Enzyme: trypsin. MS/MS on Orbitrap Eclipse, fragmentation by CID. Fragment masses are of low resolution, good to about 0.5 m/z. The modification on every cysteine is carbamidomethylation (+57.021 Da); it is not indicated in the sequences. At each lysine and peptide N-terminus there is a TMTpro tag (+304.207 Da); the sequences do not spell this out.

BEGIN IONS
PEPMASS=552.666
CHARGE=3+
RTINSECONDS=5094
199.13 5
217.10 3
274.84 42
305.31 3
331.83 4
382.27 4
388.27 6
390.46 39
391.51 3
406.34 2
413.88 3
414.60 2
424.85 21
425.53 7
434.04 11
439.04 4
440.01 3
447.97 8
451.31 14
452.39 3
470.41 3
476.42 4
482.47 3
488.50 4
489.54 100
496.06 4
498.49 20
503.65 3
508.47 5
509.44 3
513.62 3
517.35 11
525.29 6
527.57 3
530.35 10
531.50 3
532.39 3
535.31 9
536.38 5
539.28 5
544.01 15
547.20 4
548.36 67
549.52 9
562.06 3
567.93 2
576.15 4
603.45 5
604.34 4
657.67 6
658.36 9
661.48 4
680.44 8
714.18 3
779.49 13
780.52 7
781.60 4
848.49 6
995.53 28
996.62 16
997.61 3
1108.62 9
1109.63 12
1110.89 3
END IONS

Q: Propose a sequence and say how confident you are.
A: VEFVSELPK, 0.99

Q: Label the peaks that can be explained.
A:
- y2^2, 274.84
- b4^2, 390.46
- b5-H2O^2, 424.85
- b5^2, 434.04
- y1, 451.31
- y1 isotope, 452.39
- b6^2, 498.49
- y2-H2O, 530.35
- y2-H2O isotope, 531.50
- y2, 548.36
- y2 isotope, 549.52
- b8^2, 603.45
- y3, 661.48
- b3, 680.44
- b4, 779.49
- b4 isotope, 780.52
- b5-H2O, 848.49
- b6, 995.53
- b6 isotope, 996.62
- b7, 1108.62

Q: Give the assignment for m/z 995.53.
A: The signal at m/z 995.53 corresponds to b6, namely the first 6 residues (VEFVSE), charge 1+.

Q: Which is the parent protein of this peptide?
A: Acyl-coenzyme A synthetase ACSM1, mitochondrial (Acsm1, Q91VA0), residues 546 to 554.